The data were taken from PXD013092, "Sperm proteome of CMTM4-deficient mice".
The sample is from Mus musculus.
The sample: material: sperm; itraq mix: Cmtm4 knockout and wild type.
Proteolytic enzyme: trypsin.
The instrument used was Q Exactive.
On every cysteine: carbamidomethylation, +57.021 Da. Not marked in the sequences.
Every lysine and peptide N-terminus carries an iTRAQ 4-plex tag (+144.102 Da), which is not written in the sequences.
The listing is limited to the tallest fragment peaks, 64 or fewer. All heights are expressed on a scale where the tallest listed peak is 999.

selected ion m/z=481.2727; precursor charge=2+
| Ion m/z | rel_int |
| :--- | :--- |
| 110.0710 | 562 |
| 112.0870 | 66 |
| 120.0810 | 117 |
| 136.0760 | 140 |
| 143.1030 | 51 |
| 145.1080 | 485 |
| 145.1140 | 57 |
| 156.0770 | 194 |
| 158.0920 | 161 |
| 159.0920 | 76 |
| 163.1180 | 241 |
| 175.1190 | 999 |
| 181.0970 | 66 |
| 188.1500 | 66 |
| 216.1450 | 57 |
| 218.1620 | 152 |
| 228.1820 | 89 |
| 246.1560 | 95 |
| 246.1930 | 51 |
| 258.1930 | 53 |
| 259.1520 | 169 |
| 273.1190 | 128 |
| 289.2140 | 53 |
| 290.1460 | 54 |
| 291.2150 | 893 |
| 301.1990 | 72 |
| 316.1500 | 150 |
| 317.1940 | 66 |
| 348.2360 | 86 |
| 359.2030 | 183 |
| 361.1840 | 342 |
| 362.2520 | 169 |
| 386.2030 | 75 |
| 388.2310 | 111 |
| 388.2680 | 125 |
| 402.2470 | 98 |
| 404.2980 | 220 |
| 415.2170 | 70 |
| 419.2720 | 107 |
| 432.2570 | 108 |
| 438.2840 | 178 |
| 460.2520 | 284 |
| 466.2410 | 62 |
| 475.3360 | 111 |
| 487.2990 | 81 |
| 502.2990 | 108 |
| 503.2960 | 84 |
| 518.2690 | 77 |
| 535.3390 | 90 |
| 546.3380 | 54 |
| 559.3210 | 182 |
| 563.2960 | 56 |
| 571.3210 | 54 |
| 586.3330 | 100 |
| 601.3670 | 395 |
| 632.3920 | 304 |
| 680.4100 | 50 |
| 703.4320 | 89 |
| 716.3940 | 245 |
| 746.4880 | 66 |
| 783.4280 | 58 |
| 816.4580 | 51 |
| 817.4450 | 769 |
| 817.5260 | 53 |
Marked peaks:
immonium R-NH3 112.0870
cleaved tag 145.1080
y1-NH3+ 158.0920
y1+ 175.1190
a1+ 218.1620
b1+ 246.1560
y2-NH3+ 273.1190
y2+ 290.1460
b2+ 361.1840
y3-NH3+ 386.2030
a3+ 432.2570
b3+ 460.2520
y4+ 502.2990
b4+ 559.3210
y5+ 601.3670
y6+ 716.3940
Candidate sequences:
1. TDVVIDR: 99%
Modifications: only the fixed ones; Precursor mass error: -5.6 ppm; Cleavages seen: 6 of 6; Source protein: Normal mucosa of esophagus-specific gene 1 protein (Nmes1, Q810Q5); Position in protein: 38-44; Species: Mus musculus; Observed mass: 960.531 Da; Stretches of unproven order: none